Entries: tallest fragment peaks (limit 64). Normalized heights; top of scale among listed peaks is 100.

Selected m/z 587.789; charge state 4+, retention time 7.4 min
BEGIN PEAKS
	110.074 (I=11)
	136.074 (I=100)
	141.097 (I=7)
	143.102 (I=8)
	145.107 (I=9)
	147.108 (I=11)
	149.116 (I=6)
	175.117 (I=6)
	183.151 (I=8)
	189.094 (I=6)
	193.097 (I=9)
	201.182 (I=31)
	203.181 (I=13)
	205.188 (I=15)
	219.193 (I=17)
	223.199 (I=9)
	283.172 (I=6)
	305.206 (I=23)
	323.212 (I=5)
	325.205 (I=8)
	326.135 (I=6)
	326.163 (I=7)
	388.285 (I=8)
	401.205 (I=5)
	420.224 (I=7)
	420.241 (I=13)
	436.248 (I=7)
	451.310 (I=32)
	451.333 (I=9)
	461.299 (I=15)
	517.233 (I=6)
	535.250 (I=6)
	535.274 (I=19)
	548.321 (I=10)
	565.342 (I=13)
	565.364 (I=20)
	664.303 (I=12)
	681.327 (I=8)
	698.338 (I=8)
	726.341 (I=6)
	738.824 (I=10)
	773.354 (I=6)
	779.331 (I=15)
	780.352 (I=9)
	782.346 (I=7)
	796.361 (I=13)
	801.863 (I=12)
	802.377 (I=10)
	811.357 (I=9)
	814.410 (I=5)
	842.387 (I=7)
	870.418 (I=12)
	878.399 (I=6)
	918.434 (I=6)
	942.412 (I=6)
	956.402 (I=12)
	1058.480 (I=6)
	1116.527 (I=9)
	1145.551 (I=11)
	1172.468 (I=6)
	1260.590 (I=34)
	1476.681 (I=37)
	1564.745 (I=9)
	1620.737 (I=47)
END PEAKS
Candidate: [iTRAQ8plex]-DDEDRPIDTDSGYNK[iTRAQ8plex] [0.50]; alternatively [iTRAQ8plex]-DDEDRPLDTDSGYNK[iTRAQ8plex] [0.50]
I/L variants: identical fragment masses.
Precursor neutral mass: 2347.127 Da
Marked peaks under the best match: 136.074 is immonium Y, 1620.737 is b12, 1476.681 is b10, 1260.590 is b8, 451.310 is y1, 565.364 is y2, 535.274 is b2, 779.331 is b4, 420.241 is b1, 801.863 is b12-H2O 2+, 664.303 is b3, 681.327 is b9 2+, 782.346 is b11 2+, 773.354 is b11-H2O 2+

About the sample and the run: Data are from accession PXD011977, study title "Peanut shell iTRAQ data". Organism: Arachis hypogaea. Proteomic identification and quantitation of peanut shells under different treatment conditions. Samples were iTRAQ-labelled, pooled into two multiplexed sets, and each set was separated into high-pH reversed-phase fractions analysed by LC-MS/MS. For digestion, trypsin was used. These spectra were measured on TripleTOF 5600.